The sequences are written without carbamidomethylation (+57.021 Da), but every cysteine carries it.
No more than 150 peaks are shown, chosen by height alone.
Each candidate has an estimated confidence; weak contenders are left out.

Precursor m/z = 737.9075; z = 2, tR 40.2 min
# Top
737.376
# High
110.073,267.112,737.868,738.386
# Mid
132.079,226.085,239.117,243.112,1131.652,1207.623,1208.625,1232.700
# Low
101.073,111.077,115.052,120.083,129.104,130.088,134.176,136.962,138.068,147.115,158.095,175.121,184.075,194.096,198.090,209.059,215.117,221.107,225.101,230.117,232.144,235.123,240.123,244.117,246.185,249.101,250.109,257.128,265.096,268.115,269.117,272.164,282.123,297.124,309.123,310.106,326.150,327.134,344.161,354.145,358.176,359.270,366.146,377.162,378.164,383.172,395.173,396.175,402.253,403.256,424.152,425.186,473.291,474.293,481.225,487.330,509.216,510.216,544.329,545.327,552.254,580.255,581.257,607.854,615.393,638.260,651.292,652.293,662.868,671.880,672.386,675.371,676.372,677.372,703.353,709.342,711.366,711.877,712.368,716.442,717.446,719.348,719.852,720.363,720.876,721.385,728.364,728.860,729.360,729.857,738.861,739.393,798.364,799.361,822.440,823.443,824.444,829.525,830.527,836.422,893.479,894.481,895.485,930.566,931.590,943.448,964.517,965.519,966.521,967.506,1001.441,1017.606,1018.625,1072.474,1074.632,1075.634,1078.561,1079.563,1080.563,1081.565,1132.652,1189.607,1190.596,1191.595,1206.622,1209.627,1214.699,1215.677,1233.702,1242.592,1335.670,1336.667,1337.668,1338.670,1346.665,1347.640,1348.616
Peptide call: NQTGGSTLTQQLVK (0.99)
Mods: none; Formula: C61H107N19O23; Calculated mass: 1473.7787 Da; Error: +14.7 ppm; Intensity explained: 20%; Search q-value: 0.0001; Observed mass: 1473.800 Da
Ions assigned: 243.112: b2; 1232.700: y12; 1131.652: y11; 226.085: b2-NH3; 1233.702: y12 13C; 716.442: y6; 1132.652: y11 13C; 147.115: y1; 344.161: b3; 829.525: y7; 1074.632: y10; 930.566: y8; 246.185: y2; 1017.606: y9; 615.393: y5; 327.134: b3-NH3; 215.117: a2; 487.330: y4; 359.270: y3; 129.104: y1-H2O; 130.088: y1-NH3; 326.150: b3-H2O; 717.446: y6 13C; 1075.634: y10 13C; 1214.699: y12-H2O; 671.880: y13-H2O(2+); 244.117: b2 13C; 101.073: immonium Q; 225.101: b2-H2O; 830.527: y7 13C; 607.854: y12-H2O(2+); 1215.677: y12-NH3; 672.386: y13-H2O(2+) 13C; 383.172: b4-H2O; 358.176: int TQQ

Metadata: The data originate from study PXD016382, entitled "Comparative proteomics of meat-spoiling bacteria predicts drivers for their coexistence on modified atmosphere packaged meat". Conditions of this sample: material: bacterial cells; medium: meat simulation medium; time: exponential growth phase. The protease here was trypsin. MS/MS on Q Exactive HF-X, fragmentation by HCD.